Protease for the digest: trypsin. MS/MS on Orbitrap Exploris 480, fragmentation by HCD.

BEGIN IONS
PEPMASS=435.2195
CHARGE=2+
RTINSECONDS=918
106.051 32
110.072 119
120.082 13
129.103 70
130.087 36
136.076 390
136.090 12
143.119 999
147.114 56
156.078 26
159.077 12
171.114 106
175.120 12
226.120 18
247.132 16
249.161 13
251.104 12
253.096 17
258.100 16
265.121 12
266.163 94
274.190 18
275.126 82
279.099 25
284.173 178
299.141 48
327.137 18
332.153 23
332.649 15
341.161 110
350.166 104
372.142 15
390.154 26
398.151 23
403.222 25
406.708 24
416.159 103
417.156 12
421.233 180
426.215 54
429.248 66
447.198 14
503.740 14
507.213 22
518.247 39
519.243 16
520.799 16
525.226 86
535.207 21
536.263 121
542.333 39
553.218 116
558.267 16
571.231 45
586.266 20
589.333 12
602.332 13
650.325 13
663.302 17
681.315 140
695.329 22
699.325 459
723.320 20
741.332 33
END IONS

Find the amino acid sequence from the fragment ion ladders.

The precursor at m/z 435.2195 with charge 2+ has a neutral mass of 868.424 Da.

For the y series, read from the C-terminus and start from water plus a proton (19.018):
y1 147.114: +128.096 = K
y2 284.173: +137.059 = H
y3 421.233: +137.060 = H
y4 536.263: +115.030 = D
y5 699.325: +163.062 = Y
Remaining mass between the last y ion and MH+: 170.11 = possibly A + V, or G + L/I

The b ladder begins at 1.007 (a proton) and is read from the N-terminus:
b2 171.114: +170.107 = possibly A + V, or G + L/I
b(n) 586.266: +415.152 = a gap, left open
b(n) 723.320: +137.054 = H
Interval from the last b ion to the full peptide (MH+ less H2O): 128.10 = K

So far the sequence reads [170.107 Da]YDHHK, with masses in place of the unread parts.

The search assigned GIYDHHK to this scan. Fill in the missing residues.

170.107: GI, 170.106 by calculation
Peptide mass: 868.419 Da (calculated).

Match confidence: 0.99
Peak annotations:
mz,ion
110.072,imm(H)
129.103,y1-H2O
130.087,y1-NH3
136.076,imm(Y)
143.119,a2
147.114,y1
171.114,b2
247.132,internal HH-CO
251.104,internal YD-CO
253.096,internal DH
266.163,y2-H2O
275.126,internal HH
279.099,internal YD
284.173,y2
341.161,y5-H2O++
350.166,y5++
390.154,internal DHH
403.222,y3-H2O
406.708,y6++
416.159,internal YDH
421.233,y3
426.215,precursor-H2O++
518.247,y4-H2O
536.263,y4
553.218,internal YDHH
558.267,a5
586.266,b5
681.315,y5-H2O
695.329,a6
699.325,y5
723.320,b6